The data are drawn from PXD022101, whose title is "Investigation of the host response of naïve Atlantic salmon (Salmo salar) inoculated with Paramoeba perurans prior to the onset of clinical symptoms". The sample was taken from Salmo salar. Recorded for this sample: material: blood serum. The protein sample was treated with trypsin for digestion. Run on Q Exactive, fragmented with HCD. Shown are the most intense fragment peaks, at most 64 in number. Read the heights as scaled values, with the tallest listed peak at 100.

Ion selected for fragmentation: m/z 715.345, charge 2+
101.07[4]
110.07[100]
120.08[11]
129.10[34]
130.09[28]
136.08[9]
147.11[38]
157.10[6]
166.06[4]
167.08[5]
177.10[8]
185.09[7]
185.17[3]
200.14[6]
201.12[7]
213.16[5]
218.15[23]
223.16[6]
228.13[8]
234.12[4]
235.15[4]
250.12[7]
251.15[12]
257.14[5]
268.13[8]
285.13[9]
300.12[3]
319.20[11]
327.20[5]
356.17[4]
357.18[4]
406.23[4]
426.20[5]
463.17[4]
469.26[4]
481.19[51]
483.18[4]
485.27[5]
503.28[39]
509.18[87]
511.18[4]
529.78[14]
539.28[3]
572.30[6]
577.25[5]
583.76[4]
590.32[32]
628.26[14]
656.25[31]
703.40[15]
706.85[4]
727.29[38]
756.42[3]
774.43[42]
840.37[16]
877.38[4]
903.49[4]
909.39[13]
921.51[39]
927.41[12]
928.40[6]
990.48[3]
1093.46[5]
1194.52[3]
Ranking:
1. C[+39.9949]DLHFAISPSTAK - leaning
Peaks accounted for: 110.07 [immonium H]; 509.18 [b(4)+]; 481.19 [a(4)+]; 774.43 [y(8)+]; 921.51 [y(9)+]; 503.28 [y(5)+]; 727.29 [b(6)+]; 147.11 [y(1)+]; 129.10 [y(1)-H2O+]; 590.32 [y(6)+]; 656.25 [b(5)+]; 130.09 [y(1)-NH3+]; 218.15 [y(2)+]; 840.37 [b(7)+]; 703.40 [y(7)+]; 529.78 [y(10)++]; 628.26 [a(5)+]; 909.39 [b(8)-H2O+]; 251.15 [int(LH)]; 927.41 [b(8)+]; 319.20 [y(3)+]; 120.08 [immonium F]; 285.13 [int(HF)]; 185.09 [int(SP)]; 201.12 [y(2)-NH3+]; 157.10 [int(SP-CO)]; 200.14 [y(2)-H2O+]; 223.16 [int(LH-CO)]; 572.30 [y(6)-H2O+]; 167.08 [int(SP-H2O)]; 485.27 [y(5)-H2O+]; 257.14 [int(HF-CO)]; 357.18 [int(PSTA)]; 469.26 [int(LHFA)]; 406.23 [y(4)+]; 903.49 [y(9)-H2O+]; 1194.52 [b(11)-H2O+]; 756.42 [y(8)-H2O+]